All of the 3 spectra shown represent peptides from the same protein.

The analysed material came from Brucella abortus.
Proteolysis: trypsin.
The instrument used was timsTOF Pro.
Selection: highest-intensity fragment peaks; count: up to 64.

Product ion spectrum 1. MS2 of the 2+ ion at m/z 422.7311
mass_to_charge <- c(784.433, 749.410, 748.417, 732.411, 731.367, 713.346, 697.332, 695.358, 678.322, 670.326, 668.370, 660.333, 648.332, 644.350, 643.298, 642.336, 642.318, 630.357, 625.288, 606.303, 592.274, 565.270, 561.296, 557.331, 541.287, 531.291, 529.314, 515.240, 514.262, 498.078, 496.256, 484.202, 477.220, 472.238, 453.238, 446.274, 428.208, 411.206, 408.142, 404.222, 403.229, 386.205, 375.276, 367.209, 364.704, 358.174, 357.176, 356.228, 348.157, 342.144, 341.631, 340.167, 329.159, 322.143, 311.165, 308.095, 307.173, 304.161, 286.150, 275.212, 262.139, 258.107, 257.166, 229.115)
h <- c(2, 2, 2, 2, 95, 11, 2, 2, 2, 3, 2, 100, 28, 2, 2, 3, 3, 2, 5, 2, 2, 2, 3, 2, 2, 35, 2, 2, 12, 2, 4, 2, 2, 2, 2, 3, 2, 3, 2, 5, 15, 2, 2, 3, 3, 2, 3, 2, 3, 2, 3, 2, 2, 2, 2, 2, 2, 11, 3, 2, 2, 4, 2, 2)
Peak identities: 258.107 (internal-EQ); 286.150 (y2-H2O); 304.161 (y2); 357.176 (internal-EQV); 386.205 (y3-NH3); 403.229 (y3); 514.262 (y4-NH3); 531.291 (y4); 642.318 (y5-H2O); 643.298 (y5-NH3); 660.333 (y5); 731.367 (y6)
Call: IAEQVER (0.99)

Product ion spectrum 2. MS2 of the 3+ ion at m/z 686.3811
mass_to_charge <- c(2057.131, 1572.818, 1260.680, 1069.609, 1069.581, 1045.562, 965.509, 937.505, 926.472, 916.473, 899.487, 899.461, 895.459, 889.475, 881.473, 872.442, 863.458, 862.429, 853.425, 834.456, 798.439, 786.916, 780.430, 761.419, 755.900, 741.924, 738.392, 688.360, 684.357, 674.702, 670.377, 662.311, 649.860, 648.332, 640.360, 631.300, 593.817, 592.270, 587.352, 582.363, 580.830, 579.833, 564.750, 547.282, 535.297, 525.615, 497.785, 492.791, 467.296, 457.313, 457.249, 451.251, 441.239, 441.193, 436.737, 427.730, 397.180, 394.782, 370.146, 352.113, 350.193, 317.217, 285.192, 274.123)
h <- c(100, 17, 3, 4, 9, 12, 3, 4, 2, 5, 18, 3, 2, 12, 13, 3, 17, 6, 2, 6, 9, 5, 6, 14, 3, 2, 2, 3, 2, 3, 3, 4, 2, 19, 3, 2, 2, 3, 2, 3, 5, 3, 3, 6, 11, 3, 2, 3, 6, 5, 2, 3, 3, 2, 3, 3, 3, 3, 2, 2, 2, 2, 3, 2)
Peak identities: 285.192 (b3); 441.239 (b9-H2O(2+)); 467.296 (b5-H2O); 497.785 (b10-H2O(2+)); 535.297 (b11(2+)); 547.282 (y4); 579.833 (y11(2+)); 582.363 (b6); 631.300 (y5-NH3); 640.360 (b14-NH3(2+)); 648.332 (y5); 738.392 (y14(2+)); 761.419 (y6); 780.430 (b8-H2O); 786.916 (y15(2+)); 798.439 (b8); 834.456 (y16-H2O(2+)); 872.442 (y8-NH3); 881.473 (b9-H2O); 889.475 (y8); 899.487 (b9); 1045.562 (y10); 1069.581 (b11); 1572.818 (y15); 2057.131 (prec)
Call: KGVSLPDTTLGVGALTEKDR (0.99)

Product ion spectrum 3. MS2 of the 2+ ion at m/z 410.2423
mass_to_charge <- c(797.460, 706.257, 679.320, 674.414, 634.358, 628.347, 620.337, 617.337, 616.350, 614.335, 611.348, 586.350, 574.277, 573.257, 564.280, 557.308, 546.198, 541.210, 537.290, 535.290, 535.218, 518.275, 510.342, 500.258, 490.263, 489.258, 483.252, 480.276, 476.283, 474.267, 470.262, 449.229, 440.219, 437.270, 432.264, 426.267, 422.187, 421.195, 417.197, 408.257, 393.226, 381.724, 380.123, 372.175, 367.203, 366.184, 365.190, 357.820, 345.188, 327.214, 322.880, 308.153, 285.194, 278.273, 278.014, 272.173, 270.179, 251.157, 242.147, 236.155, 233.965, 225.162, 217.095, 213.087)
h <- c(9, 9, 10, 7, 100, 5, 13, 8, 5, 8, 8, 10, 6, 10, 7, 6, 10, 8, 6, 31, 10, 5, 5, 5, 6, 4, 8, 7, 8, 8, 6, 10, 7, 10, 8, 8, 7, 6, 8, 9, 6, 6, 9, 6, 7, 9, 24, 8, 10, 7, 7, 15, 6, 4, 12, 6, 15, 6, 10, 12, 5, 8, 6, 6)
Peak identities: 270.179 (internal-VGL); 285.194 (b3); 365.190 (y3); 381.724 (y7(2+)); 535.290 (y5); 616.350 (y6-H2O); 617.337 (y6-NH3); 634.358 (y6)
Call: GKVGLMSK (0.95)

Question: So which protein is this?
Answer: Pyruvate kinase (pyk, Q57BD3).

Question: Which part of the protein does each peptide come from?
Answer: KGVSLPDTTLGVGALTEKDR (157-176), GKVGLMSK (210-217), IAEQVER (328-334).

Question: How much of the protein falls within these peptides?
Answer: Sequence coverage: 35/478 residues, 7%.